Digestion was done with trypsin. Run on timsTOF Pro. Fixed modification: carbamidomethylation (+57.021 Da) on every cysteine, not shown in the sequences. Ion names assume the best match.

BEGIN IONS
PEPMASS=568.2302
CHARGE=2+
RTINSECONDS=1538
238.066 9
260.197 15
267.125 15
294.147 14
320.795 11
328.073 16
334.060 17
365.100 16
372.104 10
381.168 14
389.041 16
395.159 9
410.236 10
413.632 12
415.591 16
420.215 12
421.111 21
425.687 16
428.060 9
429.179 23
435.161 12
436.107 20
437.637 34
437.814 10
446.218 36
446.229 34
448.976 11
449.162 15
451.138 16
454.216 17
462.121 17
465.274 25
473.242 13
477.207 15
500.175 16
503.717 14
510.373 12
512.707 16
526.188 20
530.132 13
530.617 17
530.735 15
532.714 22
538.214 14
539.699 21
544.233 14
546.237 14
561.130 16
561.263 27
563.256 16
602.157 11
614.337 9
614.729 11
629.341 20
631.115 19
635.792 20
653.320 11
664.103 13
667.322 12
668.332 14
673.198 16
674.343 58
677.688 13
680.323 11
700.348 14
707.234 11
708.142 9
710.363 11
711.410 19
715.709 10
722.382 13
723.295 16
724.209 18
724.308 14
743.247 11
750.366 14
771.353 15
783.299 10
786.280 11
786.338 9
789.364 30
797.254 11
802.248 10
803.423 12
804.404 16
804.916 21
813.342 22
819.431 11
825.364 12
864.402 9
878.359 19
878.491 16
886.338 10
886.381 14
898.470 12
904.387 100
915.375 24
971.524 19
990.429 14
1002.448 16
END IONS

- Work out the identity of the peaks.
  y4	446.23
y5	561.26
y6	674.34
y7	789.36
y8	904.39
y9^2+	532.71
b4	462.12
y5-NH3	544.23
y7-H2O	771.35
y8-H2O	886.38

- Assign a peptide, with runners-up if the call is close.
  ACDDLDEAAR
Est. probability: 99%
Other contenders: none

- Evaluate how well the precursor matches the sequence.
  With a calculated m/z of 568.2379, the error comes to -13.5 ppm.

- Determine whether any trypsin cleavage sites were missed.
  None were missed.

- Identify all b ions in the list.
  b4.

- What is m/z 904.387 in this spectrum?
  Ion: y8. m/z: 904.387. Corresponds to the last 8 residues (DDLDEAAR), charge 1+.